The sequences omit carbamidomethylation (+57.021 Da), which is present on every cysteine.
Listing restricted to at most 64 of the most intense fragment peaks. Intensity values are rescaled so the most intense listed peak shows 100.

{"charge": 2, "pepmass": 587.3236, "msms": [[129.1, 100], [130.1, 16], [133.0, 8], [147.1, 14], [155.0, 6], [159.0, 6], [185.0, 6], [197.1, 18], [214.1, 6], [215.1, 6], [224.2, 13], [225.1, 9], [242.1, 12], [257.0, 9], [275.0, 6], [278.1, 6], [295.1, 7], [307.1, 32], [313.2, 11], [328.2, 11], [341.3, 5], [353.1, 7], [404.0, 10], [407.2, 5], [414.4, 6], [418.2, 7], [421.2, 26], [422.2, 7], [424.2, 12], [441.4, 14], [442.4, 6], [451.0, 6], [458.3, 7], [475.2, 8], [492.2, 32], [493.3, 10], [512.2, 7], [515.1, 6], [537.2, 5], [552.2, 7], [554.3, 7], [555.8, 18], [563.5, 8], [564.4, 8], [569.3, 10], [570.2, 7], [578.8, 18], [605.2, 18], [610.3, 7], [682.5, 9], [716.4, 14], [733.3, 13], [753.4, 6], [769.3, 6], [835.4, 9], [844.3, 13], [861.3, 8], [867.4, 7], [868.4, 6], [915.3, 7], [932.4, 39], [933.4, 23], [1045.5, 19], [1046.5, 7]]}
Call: KLAQQIANCK, 99%
Mods: only the fixed ones; Theoretical neutral mass: 1172.6336 Da; Bonds covered: 9 of 9; Protein match: E3 ubiquitin-protein ligase Midline-1 (MID1, O15344); Order not fixed by the main ion series: none
Assignments: y1-H2O at 129.1; y1 at 147.1; a2 at 214.1; b2-H2O at 224.2; b2 at 242.1; b3-H2O at 295.1; y2 at 307.1; b3 at 313.2; y3 at 421.2; y3 13C at 422.2; b4-NH3 at 424.2; b4 at 441.4; y4-NH3 at 475.2; y4 at 492.2; y4 13C at 493.3; b5 at 569.3; y5 at 605.2; b6 at 682.5; y6-NH3 at 716.4; y6 at 733.3; b7 at 753.4; y7-NH3 at 844.3; y7 at 861.3; b8 at 867.4; y8-NH3 at 915.3; y8 at 932.4; y8 13C at 933.4; y9 at 1045.5; y9 13C at 1046.5

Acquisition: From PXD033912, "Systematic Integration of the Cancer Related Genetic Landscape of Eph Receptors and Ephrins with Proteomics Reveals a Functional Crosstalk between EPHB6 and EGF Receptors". The sample was prepared from Homo sapiens. Instrument of acquisition: Orbitrap Fusion. Expect fragment mass errors of up to 0.5 m/z.